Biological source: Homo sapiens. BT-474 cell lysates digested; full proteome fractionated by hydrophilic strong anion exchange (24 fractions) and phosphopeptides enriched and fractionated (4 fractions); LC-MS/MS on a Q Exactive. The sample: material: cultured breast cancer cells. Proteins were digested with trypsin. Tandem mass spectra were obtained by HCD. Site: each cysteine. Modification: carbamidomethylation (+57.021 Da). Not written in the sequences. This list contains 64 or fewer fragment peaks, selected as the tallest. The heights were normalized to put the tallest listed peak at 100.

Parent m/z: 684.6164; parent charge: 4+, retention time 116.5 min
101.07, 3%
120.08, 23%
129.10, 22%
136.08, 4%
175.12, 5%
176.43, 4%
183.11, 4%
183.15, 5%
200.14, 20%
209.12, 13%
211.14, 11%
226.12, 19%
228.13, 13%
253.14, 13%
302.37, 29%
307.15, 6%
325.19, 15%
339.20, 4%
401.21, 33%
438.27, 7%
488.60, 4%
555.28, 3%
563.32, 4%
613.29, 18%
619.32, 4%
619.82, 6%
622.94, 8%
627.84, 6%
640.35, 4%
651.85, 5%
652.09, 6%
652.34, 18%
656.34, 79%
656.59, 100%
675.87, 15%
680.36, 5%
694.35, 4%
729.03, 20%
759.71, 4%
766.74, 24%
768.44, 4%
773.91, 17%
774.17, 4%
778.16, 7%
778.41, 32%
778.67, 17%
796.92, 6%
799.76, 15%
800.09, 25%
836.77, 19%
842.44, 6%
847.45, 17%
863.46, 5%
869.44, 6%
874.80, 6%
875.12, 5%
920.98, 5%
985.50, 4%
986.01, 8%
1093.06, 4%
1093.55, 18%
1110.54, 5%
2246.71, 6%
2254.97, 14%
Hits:
  IPQVLSQEFTELLKVM[Oxidation]IHPDPER - 99%
Precursor error: +0.0 ppm
Intensity explained: 58%
Cleavages seen: 16 of 22
Source protein: Wee1-like protein kinase (WEE1, P30291)
Protein positions: 534-556
Explained peaks:
| m/z | ion |
|---|---|
| 101.07 | immonium Q |
| 120.08 | immonium F |
| 175.12 | y1 |
| 183.15 | a2 |
| 211.14 | b2 |
| 307.15 | y5 2+ |
| 325.19 | internal PQV |
| 339.20 | b3 |
| 401.21 | y3 |
| 438.27 | b4 |
| 488.60 | y12 3+ |
| 555.28 | y9 2+ |
| 613.29 | y5 |
| 619.32 | y10 2+ |
| 619.82 | y10 2+ iso1 |
| 656.34 | y22 4+ |
| 656.59 | y22 4+ iso1 |
| 675.87 | y11 2+ |
| 680.36 | prec-NH3 4+ |
| 729.03 | y18 3+ |
| 766.74 | y19 3+ |
| 796.92 | y13 2+ |
| 799.76 | y20 3+ |
| 800.09 | y20 3+ iso1 |
| 842.44 | y21 3+ |
| 847.45 | y14 2+ |
| 874.80 | y22 3+ |
| 920.98 | y15 2+ |
| 985.50 | y16 2+ |
| 986.01 | y16 2+ iso1 |
| 1093.06 | y18 2+ |